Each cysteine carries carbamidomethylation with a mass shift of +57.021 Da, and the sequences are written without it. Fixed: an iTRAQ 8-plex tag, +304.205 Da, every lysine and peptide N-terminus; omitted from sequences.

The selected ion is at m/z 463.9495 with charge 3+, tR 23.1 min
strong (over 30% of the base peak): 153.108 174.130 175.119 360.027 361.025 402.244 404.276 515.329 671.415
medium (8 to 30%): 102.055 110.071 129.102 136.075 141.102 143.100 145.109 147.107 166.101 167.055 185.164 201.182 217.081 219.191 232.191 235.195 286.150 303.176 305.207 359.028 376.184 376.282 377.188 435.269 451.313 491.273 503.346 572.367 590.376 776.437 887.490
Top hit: VVSEGVLVQR
Posterior probability: 99%
Formula: C54[13C]7H108N17[15N]O18
Calculated mass: 1388.8294 Da
Precursor error: -2.0 ppm
Explained intensity: 46%
Backbone bonds with an ion: 9 of 9
Source protein: Complement C3 (Q6UAQ6)
Species: Ctenopharyngodon idella
Peak identities: 102.055 is imm(E), 175.119 is y1, 217.081 is int. SE, 286.150 is y2-NH3, 303.176 is y2, 376.282 is a1, 402.244 is y3, 404.276 is b1, 503.346 is b2, 515.329 is y4, 572.367 is b3-H2O, 590.376 is b3, 671.415 is y6, 776.437 is b5, 887.490 is y8

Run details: Digested with trypsin. Acquisition instrument: Q Exactive.